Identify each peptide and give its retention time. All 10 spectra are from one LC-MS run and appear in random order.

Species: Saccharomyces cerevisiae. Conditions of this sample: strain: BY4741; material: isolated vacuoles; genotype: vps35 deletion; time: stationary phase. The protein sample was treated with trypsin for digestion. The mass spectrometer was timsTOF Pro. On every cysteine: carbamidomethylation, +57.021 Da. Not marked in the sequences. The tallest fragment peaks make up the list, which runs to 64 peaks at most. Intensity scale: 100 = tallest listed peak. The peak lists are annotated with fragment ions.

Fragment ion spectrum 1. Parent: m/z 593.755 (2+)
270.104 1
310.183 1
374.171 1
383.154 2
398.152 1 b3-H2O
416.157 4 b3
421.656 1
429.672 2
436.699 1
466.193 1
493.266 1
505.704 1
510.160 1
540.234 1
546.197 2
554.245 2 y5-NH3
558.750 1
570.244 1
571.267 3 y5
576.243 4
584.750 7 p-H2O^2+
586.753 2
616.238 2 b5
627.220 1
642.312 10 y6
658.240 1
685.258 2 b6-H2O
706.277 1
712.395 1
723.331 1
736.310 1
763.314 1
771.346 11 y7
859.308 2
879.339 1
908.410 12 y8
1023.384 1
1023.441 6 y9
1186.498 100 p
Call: YDHEASSSYK, confident
Retention time: 5.1 min

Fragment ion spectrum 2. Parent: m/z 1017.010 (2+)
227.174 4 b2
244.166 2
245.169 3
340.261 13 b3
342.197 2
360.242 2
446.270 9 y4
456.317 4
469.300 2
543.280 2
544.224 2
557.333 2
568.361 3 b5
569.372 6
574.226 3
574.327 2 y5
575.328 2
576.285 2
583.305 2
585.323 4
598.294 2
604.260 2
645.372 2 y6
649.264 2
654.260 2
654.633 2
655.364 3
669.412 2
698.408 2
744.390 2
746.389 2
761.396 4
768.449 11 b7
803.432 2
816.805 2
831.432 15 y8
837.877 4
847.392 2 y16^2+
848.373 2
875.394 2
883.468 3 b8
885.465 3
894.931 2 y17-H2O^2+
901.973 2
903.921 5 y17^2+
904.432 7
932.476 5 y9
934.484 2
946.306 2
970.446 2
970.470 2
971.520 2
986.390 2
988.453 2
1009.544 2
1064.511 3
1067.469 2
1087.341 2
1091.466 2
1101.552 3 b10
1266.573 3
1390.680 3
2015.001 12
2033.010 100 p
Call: IIILDEADSMTADAQSALR, confident
Retention time: 22.0 min

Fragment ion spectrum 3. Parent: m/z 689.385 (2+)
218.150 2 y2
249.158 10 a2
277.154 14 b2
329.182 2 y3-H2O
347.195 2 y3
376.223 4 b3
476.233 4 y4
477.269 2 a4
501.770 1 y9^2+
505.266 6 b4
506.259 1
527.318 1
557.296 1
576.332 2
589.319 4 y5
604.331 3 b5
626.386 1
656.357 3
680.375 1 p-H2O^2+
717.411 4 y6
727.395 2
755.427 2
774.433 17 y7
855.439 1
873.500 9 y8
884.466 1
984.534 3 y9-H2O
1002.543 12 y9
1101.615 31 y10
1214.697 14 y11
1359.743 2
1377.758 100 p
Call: YLVEVGKIEEAK, confident
Retention time: 14.3 min

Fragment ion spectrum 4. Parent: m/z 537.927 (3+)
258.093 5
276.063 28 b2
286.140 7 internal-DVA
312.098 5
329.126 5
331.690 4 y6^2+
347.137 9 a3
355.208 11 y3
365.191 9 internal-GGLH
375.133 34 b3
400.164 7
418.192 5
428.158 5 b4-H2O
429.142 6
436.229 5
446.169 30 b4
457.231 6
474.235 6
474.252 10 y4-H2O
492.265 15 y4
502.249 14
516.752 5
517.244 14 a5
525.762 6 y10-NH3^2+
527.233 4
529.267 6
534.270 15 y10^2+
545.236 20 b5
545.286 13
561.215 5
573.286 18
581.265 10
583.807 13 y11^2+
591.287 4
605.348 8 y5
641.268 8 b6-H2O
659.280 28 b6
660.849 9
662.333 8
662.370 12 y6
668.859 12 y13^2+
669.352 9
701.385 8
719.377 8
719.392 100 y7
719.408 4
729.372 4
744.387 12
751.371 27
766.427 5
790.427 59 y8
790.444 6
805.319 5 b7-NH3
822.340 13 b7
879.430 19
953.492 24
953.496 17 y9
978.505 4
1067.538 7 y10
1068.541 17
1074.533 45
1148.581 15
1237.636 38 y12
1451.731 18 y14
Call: CDVAVNYAGGLHHAK, confident
Retention time: 9.8 min

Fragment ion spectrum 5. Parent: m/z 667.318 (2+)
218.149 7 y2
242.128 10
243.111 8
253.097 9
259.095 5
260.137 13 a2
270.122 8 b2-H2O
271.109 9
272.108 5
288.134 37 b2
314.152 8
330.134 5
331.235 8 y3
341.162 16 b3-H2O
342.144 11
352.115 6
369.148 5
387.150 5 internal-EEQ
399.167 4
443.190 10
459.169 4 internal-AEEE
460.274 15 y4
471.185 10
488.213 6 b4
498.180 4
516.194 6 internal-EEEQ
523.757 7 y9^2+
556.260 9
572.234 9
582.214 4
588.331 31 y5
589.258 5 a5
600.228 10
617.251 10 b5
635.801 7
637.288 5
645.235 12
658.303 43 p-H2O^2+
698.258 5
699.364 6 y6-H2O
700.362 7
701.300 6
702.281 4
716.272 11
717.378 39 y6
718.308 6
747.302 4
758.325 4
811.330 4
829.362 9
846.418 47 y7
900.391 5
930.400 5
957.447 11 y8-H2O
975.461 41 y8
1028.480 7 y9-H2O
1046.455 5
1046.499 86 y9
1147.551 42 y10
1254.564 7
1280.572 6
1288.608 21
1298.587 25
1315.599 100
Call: WTAEEEQELAK, confident
Retention time: 11.8 min

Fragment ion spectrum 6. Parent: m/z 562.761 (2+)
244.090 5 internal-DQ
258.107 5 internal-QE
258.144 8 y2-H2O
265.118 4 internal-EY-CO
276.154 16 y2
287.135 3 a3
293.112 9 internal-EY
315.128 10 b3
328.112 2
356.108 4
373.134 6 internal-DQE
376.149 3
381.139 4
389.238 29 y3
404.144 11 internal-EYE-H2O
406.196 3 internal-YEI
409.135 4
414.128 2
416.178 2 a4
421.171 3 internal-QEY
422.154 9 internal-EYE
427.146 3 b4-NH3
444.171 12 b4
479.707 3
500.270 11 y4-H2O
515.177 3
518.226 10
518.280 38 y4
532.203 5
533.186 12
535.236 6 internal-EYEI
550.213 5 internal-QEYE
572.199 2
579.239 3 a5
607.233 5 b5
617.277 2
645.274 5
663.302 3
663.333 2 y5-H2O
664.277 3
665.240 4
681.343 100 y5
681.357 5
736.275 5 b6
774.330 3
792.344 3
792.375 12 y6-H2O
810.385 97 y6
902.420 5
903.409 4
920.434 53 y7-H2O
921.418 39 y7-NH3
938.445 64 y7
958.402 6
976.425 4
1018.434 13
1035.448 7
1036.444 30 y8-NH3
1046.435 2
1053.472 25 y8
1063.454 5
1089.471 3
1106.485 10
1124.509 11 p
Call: ADQEYEIEK, fairly confident
Retention time: 9.2 min

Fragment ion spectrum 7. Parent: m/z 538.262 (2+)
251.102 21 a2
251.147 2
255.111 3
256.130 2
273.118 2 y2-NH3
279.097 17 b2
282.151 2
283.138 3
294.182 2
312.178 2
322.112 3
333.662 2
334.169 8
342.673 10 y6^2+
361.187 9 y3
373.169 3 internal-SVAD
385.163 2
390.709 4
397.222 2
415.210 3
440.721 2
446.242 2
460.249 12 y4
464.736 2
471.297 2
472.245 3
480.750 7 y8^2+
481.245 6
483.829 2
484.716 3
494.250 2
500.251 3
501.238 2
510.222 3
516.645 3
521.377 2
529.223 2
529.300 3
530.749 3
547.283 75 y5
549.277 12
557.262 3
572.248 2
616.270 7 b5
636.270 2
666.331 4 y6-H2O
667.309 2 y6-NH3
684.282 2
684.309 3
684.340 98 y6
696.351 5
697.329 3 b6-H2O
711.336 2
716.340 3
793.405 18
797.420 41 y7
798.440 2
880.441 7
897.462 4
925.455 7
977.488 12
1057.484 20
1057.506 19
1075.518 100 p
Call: DYIHSVADR, confident
Retention time: 10.6 min

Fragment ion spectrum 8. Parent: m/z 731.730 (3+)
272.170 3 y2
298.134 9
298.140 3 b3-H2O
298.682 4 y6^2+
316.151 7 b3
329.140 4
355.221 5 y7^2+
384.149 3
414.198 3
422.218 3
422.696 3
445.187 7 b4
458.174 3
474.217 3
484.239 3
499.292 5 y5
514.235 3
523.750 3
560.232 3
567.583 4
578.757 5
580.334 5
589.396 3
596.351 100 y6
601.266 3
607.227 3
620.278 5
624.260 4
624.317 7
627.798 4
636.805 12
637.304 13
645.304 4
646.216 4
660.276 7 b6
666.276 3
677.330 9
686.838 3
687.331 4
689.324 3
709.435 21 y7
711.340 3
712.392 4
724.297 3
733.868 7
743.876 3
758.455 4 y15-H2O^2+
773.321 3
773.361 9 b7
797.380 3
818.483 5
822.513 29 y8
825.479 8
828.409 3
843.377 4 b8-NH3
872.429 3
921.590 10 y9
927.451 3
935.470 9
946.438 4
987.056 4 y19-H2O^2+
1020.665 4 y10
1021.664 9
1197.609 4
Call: DSIENTLSNAQVVLIPAGVPR, confident
Retention time: 23.1 min

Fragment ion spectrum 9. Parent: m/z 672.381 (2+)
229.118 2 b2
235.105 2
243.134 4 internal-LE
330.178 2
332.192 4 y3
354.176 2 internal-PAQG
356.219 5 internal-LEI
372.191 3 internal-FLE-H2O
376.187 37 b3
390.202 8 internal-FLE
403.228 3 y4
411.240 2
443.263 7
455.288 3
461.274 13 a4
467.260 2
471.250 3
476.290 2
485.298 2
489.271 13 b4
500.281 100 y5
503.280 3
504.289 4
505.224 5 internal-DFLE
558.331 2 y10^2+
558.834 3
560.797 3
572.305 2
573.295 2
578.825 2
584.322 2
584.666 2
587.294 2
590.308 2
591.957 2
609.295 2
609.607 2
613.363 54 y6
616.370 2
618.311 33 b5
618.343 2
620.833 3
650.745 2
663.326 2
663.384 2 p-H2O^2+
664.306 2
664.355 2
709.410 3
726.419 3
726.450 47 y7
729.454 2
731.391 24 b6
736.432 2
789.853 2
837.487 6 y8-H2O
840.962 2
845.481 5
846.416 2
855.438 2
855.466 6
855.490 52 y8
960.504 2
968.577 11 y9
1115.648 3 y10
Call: LDFLEIIPAQGK, confident
Retention time: 23.5 min

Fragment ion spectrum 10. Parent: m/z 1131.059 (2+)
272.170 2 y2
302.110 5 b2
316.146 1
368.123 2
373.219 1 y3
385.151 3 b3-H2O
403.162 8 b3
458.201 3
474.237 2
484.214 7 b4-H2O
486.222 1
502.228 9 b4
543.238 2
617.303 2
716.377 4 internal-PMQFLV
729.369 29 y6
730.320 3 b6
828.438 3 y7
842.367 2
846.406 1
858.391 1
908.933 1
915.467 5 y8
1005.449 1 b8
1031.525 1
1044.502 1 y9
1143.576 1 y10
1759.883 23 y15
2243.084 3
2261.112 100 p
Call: WDTVPMQFLVESVPQMTPR, confident
Retention time: 26.6 min